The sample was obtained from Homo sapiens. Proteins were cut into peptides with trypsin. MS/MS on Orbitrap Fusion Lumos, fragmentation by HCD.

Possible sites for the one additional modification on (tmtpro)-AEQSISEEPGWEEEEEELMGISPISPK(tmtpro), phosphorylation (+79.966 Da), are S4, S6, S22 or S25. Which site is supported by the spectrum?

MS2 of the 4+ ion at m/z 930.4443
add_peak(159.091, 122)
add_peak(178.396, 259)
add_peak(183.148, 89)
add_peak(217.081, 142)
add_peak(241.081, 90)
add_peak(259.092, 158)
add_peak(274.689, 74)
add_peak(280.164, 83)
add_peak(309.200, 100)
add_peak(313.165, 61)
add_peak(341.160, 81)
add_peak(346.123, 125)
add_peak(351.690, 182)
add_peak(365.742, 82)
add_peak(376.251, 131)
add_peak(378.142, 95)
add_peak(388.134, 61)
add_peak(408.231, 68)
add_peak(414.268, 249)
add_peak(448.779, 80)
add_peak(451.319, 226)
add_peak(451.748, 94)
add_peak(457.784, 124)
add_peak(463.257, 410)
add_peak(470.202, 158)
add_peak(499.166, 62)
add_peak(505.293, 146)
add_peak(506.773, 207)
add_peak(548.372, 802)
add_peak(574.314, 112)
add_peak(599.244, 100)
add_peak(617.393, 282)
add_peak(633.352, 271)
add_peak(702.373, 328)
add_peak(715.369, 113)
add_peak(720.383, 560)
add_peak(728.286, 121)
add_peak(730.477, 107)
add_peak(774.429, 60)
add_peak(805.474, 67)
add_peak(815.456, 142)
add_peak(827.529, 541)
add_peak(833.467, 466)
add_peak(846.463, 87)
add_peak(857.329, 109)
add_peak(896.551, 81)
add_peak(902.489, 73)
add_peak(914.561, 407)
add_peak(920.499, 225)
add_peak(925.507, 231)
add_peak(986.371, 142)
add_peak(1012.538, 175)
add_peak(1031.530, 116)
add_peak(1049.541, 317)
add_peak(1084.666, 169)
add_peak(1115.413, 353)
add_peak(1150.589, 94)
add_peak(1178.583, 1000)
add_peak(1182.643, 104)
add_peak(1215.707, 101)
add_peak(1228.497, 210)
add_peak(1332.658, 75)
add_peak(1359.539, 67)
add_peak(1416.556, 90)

So it is S25: (tmtpro)-AEQSISEEPGWEEEEEELMGISPIS(ph)PK(tmtpro). S25 accounts for y5++ at 463.257, y3 at 715.369 and y5 at 925.507, which S22 cannot do. The signal assigned to y5++ at 463.257, b7 at 1049.541 and b8 at 1178.583 is compatible with S25 and not with S6. b4 at 720.383, b5 at 833.467 and b8 at 1178.583 will fit S25 but will not fit S4.

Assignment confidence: 0.99
Annotation:
| m/z | ion |
|---|---|
| 159.091 | imm W |
| 217.081 | int SE |
| 241.081 | int EE-H2O |
| 259.092 | int EE |
| 274.689 | y2++ |
| 309.200 | y3-H3PO4++ |
| 341.160 | int PGW |
| 346.123 | int SEE |
| 365.742 | y4-H3PO4++ |
| 376.251 | b1 |
| 378.142 | int PIS(ph) |
| 388.134 | int EEE |
| 414.268 | y5-H3PO4++ |
| 451.319 | y1 |
| 457.784 | y6-H3PO4++ |
| 463.257 | y5++ |
| 470.202 | int EPGW |
| 505.293 | b2 |
| 506.773 | y6++ |
| 548.372 | y2 |
| 599.244 | int PGWEE |
| 617.393 | y3-H3PO4 |
| 633.352 | b3 |
| 702.373 | b4-H2O |
| 715.369 | y3 |
| 720.383 | b4 |
| 728.286 | int PGWEEE |
| 730.477 | y4-H3PO4 |
| 805.474 | a5 |
| 815.456 | b5-H2O |
| 827.529 | y5-H3PO4 |
| 833.467 | b5 |
| 902.489 | b6-H2O |
| 914.561 | y6-H3PO4 |
| 920.499 | b6 |
| 925.507 | y5 |
| 1012.538 | y6 |
| 1031.530 | b7-H2O |
| 1049.541 | b7 |
| 1084.666 | y8-H3PO4 |
| 1150.589 | a8 |
| 1178.583 | b8 |
| 1182.643 | y8 |
| 1215.707 | y9-H3PO4 |
| 1332.658 | b10 |